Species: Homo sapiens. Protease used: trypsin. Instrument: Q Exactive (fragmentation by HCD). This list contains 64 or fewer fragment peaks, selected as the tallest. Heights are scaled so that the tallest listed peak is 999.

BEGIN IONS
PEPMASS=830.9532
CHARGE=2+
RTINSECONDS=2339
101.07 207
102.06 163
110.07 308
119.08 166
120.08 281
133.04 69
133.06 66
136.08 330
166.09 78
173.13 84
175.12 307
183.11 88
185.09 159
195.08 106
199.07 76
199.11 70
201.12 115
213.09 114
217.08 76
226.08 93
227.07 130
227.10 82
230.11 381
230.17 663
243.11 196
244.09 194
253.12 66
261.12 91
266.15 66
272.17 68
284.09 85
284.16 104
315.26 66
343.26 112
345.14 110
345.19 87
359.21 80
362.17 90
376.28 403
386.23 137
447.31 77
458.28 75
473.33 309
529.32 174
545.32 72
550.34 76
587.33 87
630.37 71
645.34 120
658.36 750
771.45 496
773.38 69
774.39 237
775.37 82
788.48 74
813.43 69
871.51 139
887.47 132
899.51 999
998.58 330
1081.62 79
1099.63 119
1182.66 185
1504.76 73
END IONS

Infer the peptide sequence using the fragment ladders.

The precursor m/z of 830.9532 at charge 2+ translates to a neutral mass of 1659.892 Da.

The y ladder begins at 19.018 (water plus a proton) and is read from the C-terminus:
y1 133.06: +114.04 = N
y2 261.12: +128.06 = Q
y3 362.17: +101.05 = T
Going from the last y ion to the whole peptide (MH+): 1298.73 = a gap, not read here

Series: b; read from: N-terminus; start: a proton (1.007):
b1 343.26: +342.25 = L/I with the terminal +229.16
b 529.32: +186.06 = maybe W, or A + D, or E + G; order not shown
b 658.36: +129.04 = E
b 771.45: +113.09 = L/I
b 899.51: +128.06 = Q
b 998.58: +99.07 = V
b 1099.63: +101.05 = T

From b 1099.63, y 362.17 and the neutral mass: 200.11 = maybe L/I + S, or T + V; order not shown

Together the steps give (tmt)-L(186.06 Da)ELQVT(200.11 Da)TQN, with each open stretch written as its mass. Mass does not tell L from I, so L stands for either.

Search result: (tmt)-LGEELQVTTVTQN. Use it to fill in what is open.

GE accounts for the 186.06 gap (calc. 186.064).
TV accounts for the 200.11 gap (calc. 200.116).
Peptide mass: 1659.888 Da (calculated).

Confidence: confident
Fragment ions: y(1) 133.06, y(2) 261.12, y(3) 362.17, b(1) 343.26, b(3) 529.32, b(4) 658.36, b(5) 771.45, b(6) 899.51, b(7) 998.58, b(8) 1099.63, y(2)-H2O 243.11, y(2)-NH3 244.09, y(3)-NH3 345.14, b(8)-H2O 1081.62, b(9)-H2O 1182.66, a(1) 315.26, a(4) 630.37, a(6) 871.51, imm Q 101.07, imm E 102.06, tag ion 230.17